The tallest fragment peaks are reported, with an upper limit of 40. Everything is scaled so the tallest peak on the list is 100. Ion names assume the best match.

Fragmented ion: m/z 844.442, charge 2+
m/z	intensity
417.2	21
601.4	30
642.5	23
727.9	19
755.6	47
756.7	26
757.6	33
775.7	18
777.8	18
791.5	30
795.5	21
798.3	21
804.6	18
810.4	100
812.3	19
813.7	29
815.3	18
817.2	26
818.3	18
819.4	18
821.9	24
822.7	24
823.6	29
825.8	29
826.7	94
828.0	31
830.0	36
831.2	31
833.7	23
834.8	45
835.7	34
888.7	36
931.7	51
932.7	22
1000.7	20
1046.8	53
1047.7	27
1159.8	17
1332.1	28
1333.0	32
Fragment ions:
ion	m/z
b6	642.5
b7	757.6
y7	775.7
y9	931.7
y9 13C	932.7
y10	1046.8
y10 13C	1047.7
y11	1159.8
Assignment: LKDATLN(+0.98)GVALEGEEK - possible
Observed mass: 1686.869 Da

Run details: Species of origin: Selaginella moellendorffii. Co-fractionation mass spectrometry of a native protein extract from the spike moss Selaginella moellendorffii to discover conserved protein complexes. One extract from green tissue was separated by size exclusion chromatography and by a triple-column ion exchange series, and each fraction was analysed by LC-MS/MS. Experimental condition: run type: fraction series; material: green tissue; extract: native protein extract, size exclusion chromatography; fraction: SEC fraction 26. The digesting enzyme was trypsin. These spectra were measured on Orbitrap Fusion Lumos. Fragment tolerance: 0.5 m/z.